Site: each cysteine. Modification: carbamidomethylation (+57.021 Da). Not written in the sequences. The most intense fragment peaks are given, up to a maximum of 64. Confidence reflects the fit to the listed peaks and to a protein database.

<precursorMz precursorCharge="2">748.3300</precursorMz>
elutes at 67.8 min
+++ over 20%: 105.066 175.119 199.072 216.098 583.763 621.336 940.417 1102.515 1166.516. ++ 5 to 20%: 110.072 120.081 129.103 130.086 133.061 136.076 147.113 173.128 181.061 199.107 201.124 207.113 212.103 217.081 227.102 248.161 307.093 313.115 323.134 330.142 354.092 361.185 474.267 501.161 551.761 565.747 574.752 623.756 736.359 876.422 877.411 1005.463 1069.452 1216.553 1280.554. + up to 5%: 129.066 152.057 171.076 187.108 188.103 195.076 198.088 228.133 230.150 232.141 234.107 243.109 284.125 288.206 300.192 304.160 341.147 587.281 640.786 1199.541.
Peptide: SQNPEGM(+15.99)DFLGER
Match probability: 0.99
Modified residues: oxidation on M7; Formula: C61H94N18O24S; Monoisotopic mass: 1494.6409 Da; Error: +3.0 ppm; Bonds covered: 10 of 12; From protein: Uncharacterized protein R144.12 (R144.12, Q629J5); Position in protein: 137-149; Organism: Caenorhabditis elegans
Annotated peaks: 120.081 [F immonium]; 175.119 [y1]; 188.103 [a2]; 198.088 [b2-H2O]; 199.072 [b2-NH3]; 199.107 [internal-PE-CO]; 212.103 [internal-NP]; 216.098 [b2]; 227.102 [internal-PE]; 243.109 [internal-QN]; 284.125 [internal-PEG]; 304.160 [y2]; 313.115 [b3-NH3]; 323.134 [internal-NPE-H2O]; 330.142 [b3]; 341.147 [internal-NPE]; 361.185 [y3]; 474.267 [y4]; 551.761 [y10-CH4SO^2+]; 574.752 [y10-H2O^2+]; 583.763 [y10^2+]; 621.336 [y5]; 640.786 [y11^2+]; 736.359 [y6]; 876.422 [y8-CH4SO]; 940.417 [y8]; 1005.463 [y9-CH4SO]; 1069.452 [y9]; 1102.515 [y10-CH4SO]; 1166.516 [y10]; 1216.553 [y11-CH4SO]; 1280.554 [y11]

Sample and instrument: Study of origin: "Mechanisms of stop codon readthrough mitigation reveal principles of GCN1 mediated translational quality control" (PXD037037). Organisms in this study: Caenorhabditis elegans and Homo sapiens. Protein cleavage by trypsin. The spectra come from Q Exactive HF, and fragmentation was by HCD.